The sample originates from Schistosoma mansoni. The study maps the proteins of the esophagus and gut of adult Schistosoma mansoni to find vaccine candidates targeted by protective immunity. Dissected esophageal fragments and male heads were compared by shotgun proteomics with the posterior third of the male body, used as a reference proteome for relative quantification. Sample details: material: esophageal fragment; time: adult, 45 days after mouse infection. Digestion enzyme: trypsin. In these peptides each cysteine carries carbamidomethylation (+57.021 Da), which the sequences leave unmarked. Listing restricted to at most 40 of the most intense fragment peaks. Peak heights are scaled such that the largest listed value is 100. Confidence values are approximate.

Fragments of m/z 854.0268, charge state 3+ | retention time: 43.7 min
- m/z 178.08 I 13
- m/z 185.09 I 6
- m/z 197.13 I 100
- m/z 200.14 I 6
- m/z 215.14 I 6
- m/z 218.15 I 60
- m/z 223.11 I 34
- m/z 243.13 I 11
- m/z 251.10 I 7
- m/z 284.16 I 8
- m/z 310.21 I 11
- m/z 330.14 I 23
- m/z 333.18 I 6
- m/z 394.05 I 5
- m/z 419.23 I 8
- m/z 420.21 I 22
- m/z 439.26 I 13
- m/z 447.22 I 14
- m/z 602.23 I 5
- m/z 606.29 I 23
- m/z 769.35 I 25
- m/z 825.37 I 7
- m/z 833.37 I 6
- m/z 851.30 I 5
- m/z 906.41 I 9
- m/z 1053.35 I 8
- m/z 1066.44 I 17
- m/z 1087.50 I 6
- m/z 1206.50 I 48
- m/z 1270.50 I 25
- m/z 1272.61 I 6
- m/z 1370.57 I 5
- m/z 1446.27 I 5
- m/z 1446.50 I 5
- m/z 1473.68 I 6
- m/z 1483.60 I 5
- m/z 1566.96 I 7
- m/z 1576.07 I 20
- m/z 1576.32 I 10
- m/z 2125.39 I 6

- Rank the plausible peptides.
  YSPVIECNNNVGM[Oxidation]CHYWSDAK
Probability: 0.99

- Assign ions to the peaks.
  185.09 internal SP, 197.13 internal PV, 200.14 y2-H2O, 215.14 internal IE-CO, 218.15 y2, 223.11 a2, 243.13 internal IE, 251.10 b2, 284.16 internal SPV, 310.21 internal PVI, 330.14 b3-H2O, 333.18 y3, 419.23 a4, 420.21 y4, 439.26 internal PVIE, 447.22 b4, 606.29 y5, 769.35 y6, 906.41 y7, 1066.44 y8, 1206.50 y10-CH4SO, 1270.50 y10, 1483.60 y12

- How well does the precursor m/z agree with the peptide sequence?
  We calculate m/z 854.0278, so the error is -1.2 ppm.